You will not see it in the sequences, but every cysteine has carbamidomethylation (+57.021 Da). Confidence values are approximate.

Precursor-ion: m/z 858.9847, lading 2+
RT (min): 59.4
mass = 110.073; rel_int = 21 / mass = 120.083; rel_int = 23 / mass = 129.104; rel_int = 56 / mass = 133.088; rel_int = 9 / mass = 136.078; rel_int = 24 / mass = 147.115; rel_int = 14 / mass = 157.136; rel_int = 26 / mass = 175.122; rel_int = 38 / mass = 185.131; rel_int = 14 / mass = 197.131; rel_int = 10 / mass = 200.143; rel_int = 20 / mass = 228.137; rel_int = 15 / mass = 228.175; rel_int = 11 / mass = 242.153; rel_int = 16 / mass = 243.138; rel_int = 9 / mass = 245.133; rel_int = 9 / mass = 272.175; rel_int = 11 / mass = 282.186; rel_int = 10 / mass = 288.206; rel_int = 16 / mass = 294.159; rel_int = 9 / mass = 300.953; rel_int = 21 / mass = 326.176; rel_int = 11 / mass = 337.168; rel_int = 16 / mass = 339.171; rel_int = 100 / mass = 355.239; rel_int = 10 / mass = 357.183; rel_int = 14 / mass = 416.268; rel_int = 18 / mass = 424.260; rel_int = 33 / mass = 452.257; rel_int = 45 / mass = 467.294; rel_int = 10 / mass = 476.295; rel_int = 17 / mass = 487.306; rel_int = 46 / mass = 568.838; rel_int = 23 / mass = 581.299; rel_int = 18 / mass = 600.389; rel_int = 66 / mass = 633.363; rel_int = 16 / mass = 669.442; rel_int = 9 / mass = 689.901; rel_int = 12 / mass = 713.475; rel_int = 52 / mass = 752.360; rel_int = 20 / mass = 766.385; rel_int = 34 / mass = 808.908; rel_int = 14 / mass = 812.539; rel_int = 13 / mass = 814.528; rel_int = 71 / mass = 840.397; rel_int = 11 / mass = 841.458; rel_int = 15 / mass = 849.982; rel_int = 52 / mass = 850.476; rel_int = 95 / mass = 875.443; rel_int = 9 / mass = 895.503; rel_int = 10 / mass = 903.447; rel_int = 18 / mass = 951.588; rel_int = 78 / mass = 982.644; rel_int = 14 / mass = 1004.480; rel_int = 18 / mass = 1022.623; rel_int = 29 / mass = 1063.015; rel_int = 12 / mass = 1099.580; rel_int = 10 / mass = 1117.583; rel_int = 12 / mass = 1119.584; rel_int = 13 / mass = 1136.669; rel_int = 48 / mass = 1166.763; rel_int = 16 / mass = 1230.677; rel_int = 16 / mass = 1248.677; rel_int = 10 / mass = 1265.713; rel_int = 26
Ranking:
#1 [-17.0265]-QLNLENAHTIIAQLR | 0.99
PTMs: cyclisation to pyroglutamate on the N-terminus
Chemical formula: C75H125N23O23
Error: +13.4 ppm
Share of listed intensity explained: 75%
Cleavages seen: 12 of 14
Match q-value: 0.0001
Species: Brochothrix thermosphacta
Measured neutral mass: 1715.955 Da
Residues the ladder does not order: Q1-N3
Peak annotations: 110.07 -> H immonium; 157.14 -> IA-CO internal; 175.12 -> y1; 185.13 -> IA internal; 197.13 -> a2; 200.14 -> LN-CO internal; 228.14 -> LN internal; 242.15 -> QL internal; 243.14 -> LE internal; 288.21 -> y2; 339.17 -> b3; 357.18 -> NLE internal; 416.27 -> y3; 424.26 -> a4; 452.26 -> b4; 467.29 -> y8-H2O²⁺; 476.30 -> y8²⁺; 487.31 -> y4; 568.84 -> y10²⁺; 581.30 -> b5; 600.39 -> y5; 633.36 -> y11²⁺; 689.90 -> y12²⁺; 713.48 -> y6; 766.39 -> b7; 814.53 -> y7; 849.98 -> precursor-H2O²⁺; 850.48 -> precursor-NH3²⁺; 903.45 -> b8; 951.59 -> y8; 1004.48 -> b9; 1022.62 -> y9; 1099.58 -> b10-H2O; 1117.58 -> b10; 1136.67 -> y10; 1230.68 -> b11; 1248.68 -> y11-NH3; 1265.71 -> y11

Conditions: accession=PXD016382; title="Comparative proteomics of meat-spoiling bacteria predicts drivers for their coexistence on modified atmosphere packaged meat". Experimental condition: material: bacterial cells; medium: meat simulation medium; time: exponential growth phase. Digested with trypsin. Tandem mass spectra were obtained on Q Exactive HF-X by means of HCD fragmentation.